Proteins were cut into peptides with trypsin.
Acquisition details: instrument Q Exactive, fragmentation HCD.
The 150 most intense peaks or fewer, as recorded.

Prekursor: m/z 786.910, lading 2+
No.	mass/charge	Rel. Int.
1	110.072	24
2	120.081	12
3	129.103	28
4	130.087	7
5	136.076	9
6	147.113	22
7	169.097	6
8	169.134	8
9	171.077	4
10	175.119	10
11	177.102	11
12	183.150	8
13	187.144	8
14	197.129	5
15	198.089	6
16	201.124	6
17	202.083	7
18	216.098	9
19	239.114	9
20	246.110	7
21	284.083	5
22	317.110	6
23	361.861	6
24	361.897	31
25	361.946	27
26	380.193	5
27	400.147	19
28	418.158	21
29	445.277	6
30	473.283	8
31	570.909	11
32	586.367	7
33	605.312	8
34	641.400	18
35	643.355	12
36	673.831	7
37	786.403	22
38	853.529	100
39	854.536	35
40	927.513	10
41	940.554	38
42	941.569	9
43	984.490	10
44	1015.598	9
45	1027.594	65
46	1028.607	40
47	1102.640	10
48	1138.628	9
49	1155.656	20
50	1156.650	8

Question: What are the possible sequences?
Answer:
  DSNTQSSPGLLNALR 0.99

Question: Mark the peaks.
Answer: 175.119 (y1) | 198.089 (int. NT-H2O) | 202.083 (int. SN) | 216.098 (int. NT) | 317.110 (b3) | 400.147 (b4-H2O) | 418.158 (b4) | 473.283 (y4) | 586.367 (y5) | 853.529 (y8) | 854.536 (y8 isotope) | 940.554 (y9) | 1027.594 (y10) | 1138.628 (y11-NH3) | 1155.656 (y11) | 1156.650 (y11 isotope)

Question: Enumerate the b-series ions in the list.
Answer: b3 and b4.

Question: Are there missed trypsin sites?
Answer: Zero.